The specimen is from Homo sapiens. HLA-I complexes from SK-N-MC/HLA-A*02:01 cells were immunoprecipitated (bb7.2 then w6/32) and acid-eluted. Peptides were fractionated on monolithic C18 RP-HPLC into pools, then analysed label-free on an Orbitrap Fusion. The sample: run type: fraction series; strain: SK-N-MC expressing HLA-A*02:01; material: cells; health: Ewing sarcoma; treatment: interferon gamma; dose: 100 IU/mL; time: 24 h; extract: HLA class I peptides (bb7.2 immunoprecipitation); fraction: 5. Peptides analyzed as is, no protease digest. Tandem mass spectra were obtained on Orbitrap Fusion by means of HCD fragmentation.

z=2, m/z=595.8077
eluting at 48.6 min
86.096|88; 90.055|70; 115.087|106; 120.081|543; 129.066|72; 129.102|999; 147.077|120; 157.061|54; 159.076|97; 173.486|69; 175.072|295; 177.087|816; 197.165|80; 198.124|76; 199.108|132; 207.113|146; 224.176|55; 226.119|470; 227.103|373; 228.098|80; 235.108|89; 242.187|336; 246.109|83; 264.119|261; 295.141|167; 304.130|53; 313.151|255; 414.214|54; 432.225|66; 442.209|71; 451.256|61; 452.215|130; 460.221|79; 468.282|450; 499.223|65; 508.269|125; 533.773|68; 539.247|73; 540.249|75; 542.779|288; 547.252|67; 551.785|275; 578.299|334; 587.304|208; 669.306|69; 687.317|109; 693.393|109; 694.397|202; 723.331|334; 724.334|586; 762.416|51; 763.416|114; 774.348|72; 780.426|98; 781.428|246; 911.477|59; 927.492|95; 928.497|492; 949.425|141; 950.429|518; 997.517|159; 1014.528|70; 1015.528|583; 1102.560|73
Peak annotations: 90.055 y1 | 177.087 y2 | 264.119 y3 | 723.331 y7 | 949.425 y9 | 242.187 b2 | 468.282 b4 | 693.393 b6 | 780.426 b7 | 927.492 b8 | 1014.528 b9 | 159.076 y2-H2O | 246.109 y3-H2O | 224.176 b2-H2O | 451.256 b4-NH3 | 762.416 b7-H2O | 295.141 PQS-H2O internal | 313.151 PQS internal | 452.215 PEPQ internal | 460.221 PQSF internal | 539.247 PEPQS internal | 547.252 PQSFS internal | 86.096 imm L/I | 120.081 imm F
Candidate sequences: {"KLPEPQSFSSA": "99%"}
Elemental formula: C53H83N13O18 | Monoisotopic mass: 1189.5979 Da | Error: +2.5 ppm | Share of listed intensity explained: 36% | Backbone bonds with an ion: 7 of 10 | Protein match: Spartin (SPART, Q8N0X7) | Organism: Homo sapiens | Stretches of unproven order: K1-L2, P3-E4, P5-Q6